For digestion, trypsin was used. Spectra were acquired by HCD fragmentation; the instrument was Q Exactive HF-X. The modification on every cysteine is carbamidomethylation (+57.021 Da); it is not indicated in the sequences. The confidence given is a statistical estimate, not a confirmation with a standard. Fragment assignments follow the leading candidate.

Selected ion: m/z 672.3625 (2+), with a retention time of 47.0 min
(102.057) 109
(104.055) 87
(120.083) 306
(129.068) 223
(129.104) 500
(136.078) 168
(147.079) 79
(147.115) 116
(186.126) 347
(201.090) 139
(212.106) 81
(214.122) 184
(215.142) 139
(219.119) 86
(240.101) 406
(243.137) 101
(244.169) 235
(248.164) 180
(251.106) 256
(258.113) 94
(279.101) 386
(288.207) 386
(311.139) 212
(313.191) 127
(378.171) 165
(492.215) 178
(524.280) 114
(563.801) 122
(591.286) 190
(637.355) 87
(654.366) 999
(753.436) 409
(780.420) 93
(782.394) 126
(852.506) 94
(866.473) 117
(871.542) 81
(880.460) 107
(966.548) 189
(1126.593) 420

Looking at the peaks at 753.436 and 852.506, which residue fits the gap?
gap=99.070; residue=valine (V); residue mass=99.068

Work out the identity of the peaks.
imm. Y: 136.08
int. VN-CO: 186.13
int. VN: 214.12
a2: 251.11
b2: 279.10
y2: 288.21
int. VNV: 313.19
b3: 378.17
b4: 492.22
b5: 591.29
y6: 654.37
y7: 753.44
y8: 852.51
y9: 966.55

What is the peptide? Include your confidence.
DYVNVVPPGDIR (confident)